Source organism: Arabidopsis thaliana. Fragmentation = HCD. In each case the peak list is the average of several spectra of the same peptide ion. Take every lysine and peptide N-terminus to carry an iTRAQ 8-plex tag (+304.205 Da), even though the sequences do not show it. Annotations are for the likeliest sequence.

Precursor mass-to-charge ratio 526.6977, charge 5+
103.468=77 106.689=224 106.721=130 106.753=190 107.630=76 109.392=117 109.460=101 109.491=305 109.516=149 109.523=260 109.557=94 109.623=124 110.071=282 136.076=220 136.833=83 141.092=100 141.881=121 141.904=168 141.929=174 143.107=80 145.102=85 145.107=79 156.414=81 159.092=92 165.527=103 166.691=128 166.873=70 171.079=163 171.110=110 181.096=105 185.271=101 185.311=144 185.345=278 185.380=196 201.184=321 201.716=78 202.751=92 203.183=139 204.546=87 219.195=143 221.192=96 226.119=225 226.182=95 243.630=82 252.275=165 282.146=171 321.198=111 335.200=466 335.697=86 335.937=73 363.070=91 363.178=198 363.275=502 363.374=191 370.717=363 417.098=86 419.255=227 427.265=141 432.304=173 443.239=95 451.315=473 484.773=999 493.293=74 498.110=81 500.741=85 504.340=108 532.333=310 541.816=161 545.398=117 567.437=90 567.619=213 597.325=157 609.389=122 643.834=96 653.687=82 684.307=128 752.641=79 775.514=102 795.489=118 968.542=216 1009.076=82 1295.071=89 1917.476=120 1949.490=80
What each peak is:
451.315	y(1)
609.389	y(3)
419.255	b(1)
532.333	b(2)
335.200	b(3)^2+
370.717	b(4)^2+
427.265	b(5)^2+
968.542	b(6)
484.773	b(6)^2+
597.325	b(8)^2+
504.340	a(2)
110.071	imm H
335.697	b(3)^2+ M+1
Suggested sequence: NIHALDPQAIPTTAAMASAK
How sure: fairly high, 90%
Modified residues: only the fixed ones
Formula: C101[13C]14H193N31[15N]2O34S
Intensity explained: 29%
Cleavages seen: 9 of 19
Source protein: Magnesium-chelatase subunit ChlH, chloroplastic (CHLH, Q9FNB0)